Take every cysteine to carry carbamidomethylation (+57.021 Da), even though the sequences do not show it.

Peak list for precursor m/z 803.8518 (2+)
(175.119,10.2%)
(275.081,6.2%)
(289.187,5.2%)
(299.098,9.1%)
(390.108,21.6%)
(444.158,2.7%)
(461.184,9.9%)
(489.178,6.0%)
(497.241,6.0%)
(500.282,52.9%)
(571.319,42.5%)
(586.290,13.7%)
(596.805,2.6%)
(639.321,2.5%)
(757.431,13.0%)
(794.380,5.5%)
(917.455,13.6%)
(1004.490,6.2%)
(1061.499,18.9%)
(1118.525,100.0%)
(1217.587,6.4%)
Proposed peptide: GGCDVGGSCSVAPVER
Estimated probability: 99%
PTMs: only the fixed ones
Chemical formula: C62H103N21O25S2
Precursor error: +0.9 ppm
Matched intensity: 87%
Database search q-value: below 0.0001
Organism: Pseudomonas putida
Order not fixed by the main ion series: G1-C3, S10-V11, P13-E15
Ion assignments: 175.119 is y1, 275.081 is b3, 390.108 is b4, 461.184 is a5, 489.178 is b5, 500.282 is y4, 571.319 is y5, 757.431 is y7, 917.455 is y8, 1004.490 is y9, 1061.499 is y10, 1118.525 is y11, 1217.587 is y12

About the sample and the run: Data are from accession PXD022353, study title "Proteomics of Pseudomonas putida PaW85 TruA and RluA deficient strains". The sample comes from Pseudomonas putida KT2440. Sample conditions: strain: PaW85 (KT2440 isogenic); material: whole cells; genotype: wild type; medium: M9 glucose + casamino acids; time: mid-log phase. The digesting enzyme was trypsin. The experiment used LTQ Orbitrap XL as its mass spectrometer.